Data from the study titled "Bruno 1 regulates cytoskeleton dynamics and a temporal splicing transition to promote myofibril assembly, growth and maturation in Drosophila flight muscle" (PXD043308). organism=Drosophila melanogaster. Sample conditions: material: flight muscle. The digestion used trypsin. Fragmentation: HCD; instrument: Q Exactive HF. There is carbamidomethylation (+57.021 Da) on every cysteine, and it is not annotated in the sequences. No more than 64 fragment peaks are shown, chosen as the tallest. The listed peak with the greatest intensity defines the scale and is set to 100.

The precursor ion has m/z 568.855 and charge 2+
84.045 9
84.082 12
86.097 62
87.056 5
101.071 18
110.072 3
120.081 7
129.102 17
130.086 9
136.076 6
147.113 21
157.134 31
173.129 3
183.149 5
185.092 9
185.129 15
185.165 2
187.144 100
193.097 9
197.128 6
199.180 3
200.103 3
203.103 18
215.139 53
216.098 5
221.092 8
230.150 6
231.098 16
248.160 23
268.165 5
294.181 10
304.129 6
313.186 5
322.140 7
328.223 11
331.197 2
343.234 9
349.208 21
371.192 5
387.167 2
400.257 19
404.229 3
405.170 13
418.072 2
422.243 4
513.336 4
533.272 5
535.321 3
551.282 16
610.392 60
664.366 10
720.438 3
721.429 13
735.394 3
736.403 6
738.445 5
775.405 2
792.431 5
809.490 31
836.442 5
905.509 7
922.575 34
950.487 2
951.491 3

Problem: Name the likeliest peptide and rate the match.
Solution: TLLAQPLGPVK (confidence 0.99)

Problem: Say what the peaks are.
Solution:
- 147.113: y(1) +K
- 343.234: y(3) +PV
- 400.257: y(4) +G
- 513.336: y(5) +L
- 610.392: y(6) +P
- 738.445: y(7) +Q
- 809.490: y(8) +A
- 922.575: y(9) +L
- 215.139: b(2) +TL
- 328.223: b(3) +L
- 129.102: y(1)-H2O
- 130.086: y(1)-NH3
- 721.429: y(7)-NH3
- 197.128: b(2)-H2O
- 720.438: b(7)-NH3
- 187.144: a(2)
- 157.134: LA-CO internal
- 185.129: LA internal
- 200.103: AQ internal
- 268.165: PLG internal
- 313.186: LAQ internal
- 84.045: immonium Q-NH3
- 84.082: immonium K-NH3
- 86.097: immonium L/I
- 101.071: immonium Q

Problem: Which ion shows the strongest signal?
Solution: m/z 187.144, ion a(2), the first 2 residues (TL), charge 1+, minus CO.

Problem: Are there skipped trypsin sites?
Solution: No site was missed.

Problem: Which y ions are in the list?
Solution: y1, y3, y4, y5, y6, y7, y8 and y9.

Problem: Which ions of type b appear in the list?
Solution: b2 and b3.